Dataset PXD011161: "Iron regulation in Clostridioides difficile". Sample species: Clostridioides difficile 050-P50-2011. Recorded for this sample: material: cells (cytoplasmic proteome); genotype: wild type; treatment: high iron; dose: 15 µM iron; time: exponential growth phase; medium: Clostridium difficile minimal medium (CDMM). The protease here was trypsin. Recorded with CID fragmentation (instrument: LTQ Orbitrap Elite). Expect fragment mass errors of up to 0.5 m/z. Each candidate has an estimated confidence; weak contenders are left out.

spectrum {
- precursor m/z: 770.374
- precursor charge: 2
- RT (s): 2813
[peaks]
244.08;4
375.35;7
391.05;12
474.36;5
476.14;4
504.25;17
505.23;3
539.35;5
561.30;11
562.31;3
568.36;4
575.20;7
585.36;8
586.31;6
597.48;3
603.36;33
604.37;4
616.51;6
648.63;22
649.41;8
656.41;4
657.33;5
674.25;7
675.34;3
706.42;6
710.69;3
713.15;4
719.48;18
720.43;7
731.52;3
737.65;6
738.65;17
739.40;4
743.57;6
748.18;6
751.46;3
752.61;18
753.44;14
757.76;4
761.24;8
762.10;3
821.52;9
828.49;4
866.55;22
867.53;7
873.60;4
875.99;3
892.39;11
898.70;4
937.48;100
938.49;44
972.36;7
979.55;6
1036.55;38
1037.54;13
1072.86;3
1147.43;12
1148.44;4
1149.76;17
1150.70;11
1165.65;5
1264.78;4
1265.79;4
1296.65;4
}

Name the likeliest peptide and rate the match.
DQM(ox)LVAM(ox)ASSVVEK
Certainty: 99%

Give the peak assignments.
{"244.08": "b2", "375.35": "y3", "391.05": "b3", "474.36": "y4", "476.14": "a4", "504.25": "b4", "505.23": "b4 13C", "561.30": "y5", "562.31": "y5 13C", "585.36": "b5-H2O", "603.36": "b5", "604.37": "b5 13C", "648.63": "y6", "656.41": "b6-H2O", "657.33": "b6-NH3", "674.25": "b6", "675.34": "b6 13C", "713.15": "y13++", "719.48": "y7", "720.43": "y7 13C", "821.52": "b7", "866.55": "y8", "867.53": "y8 13C", "892.39": "b8", "937.48": "y9", "938.49": "y9 13C", "979.55": "b9", "1036.55": "y10", "1037.54": "y10 13C", "1147.43": "b11-H2O", "1149.76": "y11", "1150.70": "y11 13C", "1165.65": "b11", "1264.78": "b12", "1296.65": "y12"}

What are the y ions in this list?
y3, y4, y5, y6, y7, y8, y9, y10, y11, y12 and y13.

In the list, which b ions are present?
b2, b3, b4, b5, b6, b7, b8, b9, b11 and b12.

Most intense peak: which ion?
m/z 937.48 corresponds to y9, i.e. the last 9 residues (AMASSVVEK), charge 1+.

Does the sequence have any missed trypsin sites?
Count: 0.